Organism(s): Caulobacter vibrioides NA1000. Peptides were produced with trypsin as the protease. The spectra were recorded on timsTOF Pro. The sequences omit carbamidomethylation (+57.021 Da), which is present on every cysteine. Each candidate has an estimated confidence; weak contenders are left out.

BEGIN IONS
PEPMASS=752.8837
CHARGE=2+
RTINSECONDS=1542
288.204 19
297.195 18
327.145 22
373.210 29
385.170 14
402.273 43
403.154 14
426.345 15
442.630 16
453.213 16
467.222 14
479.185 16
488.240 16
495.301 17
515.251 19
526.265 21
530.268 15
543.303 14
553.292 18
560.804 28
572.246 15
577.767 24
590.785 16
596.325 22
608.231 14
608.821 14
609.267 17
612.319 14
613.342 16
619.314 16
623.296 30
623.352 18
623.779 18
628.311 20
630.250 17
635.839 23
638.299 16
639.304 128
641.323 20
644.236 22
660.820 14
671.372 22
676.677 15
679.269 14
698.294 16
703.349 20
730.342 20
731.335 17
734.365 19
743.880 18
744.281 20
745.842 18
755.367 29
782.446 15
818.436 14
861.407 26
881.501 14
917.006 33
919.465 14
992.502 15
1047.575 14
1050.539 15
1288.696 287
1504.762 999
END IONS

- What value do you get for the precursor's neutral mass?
  Applying (m/z − 1.00728) × 2 yields 1503.753 Da.

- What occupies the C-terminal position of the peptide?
  Lysine (K)

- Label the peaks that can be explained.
  297.195 [PAK internal], 385.170 [b4], 402.273 [y4], 488.240 [y9-NH3++], 560.804 [y10++], 596.325 [y11++], 623.296 [b12++], 635.839 [y12-H2O++], 641.323 [b6], 743.880 [parent-H2O++], 992.502 [y9], 1288.696 [y12], 1504.762 [parent]

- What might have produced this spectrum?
  SEPAKQDAFEAALK
Confidence: 99%
Lower-ranked matches: none

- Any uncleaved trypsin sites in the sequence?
  Yes, 1: after K5.